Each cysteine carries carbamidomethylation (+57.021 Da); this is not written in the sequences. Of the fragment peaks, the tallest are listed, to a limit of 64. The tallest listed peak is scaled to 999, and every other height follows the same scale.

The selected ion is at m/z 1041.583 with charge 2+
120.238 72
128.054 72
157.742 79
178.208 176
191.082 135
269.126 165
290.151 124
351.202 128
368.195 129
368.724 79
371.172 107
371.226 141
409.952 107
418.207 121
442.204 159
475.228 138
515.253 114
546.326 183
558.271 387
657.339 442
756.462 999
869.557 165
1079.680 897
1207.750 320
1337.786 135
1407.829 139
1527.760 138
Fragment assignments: {"y5": 546.33, "y7 +PI": 756.46, "y8 +I": 869.56, "y10 +PI": 1079.68, "y12 +GA": 1207.75, "y14 +AE": 1407.83, "b1 +[Carbamyl]-F": 191.08, "b2 +V": 290.15, "b3 +Q": 418.21, "b4 +G": 475.23, "y3-NH3": 371.23, "b5-H2O": 558.27, "b6-H2O": 657.34}
Top hit: [Carbamyl]-FVQGTVAEGAPIIPISAQLK
Assignment confidence: high
Chemical formula: C95H156N24O28
Calculated mass: 2081.1521 Da
Bond coverage: 10 of 19
Precursor neutral mass: 2081.151 Da

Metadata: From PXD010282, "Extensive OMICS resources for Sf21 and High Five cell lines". Organisms in this study: Spodoptera frugiperda and Trichoplusia ni. Protein digestion was performed with trypsin. Charge deconvolution was applied to those fragments whose charge was readable.